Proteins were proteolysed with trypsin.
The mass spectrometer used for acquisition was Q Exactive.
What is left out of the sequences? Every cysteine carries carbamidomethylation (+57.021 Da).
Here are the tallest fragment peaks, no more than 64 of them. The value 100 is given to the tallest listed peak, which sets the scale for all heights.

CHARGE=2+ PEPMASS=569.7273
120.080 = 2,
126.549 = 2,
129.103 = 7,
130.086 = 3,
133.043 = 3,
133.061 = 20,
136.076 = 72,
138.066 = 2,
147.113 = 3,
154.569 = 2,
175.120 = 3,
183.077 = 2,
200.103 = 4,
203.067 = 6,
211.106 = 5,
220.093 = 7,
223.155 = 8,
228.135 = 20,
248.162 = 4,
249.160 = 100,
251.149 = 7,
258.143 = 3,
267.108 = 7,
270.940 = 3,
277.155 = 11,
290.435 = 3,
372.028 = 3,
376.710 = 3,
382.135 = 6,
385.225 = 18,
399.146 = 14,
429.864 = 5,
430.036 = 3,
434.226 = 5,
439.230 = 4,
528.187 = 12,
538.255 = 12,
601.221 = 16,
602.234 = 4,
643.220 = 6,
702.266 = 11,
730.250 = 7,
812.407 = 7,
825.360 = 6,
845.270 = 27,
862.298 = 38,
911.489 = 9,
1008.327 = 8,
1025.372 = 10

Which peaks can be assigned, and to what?
133.061 [y1 +N], 220.093 [y2 +S], 601.221 [y5 +HED], 702.266 [y6 +T], 862.298 [y7 +C], 1025.372 [y8 +Y], 277.155 [b2 +LY], 203.067 [y2-NH3], 845.270 [y7-NH3], 1008.327 [y8-NH3], 249.160 [a2], 267.108 [int. HE], 382.135 [int. HED], 399.146 [int. CTH], 528.187 [int. CTHE], 133.043 [imm C(cam)], 136.076 [imm Y]

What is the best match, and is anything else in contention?
LYCTHEDSN
Conf.: 99%

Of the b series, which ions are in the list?
b2.

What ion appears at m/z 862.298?
m/z: 862.298 | Ion: y7 | Description: the last 7 residues (CTHEDSN), charge 1+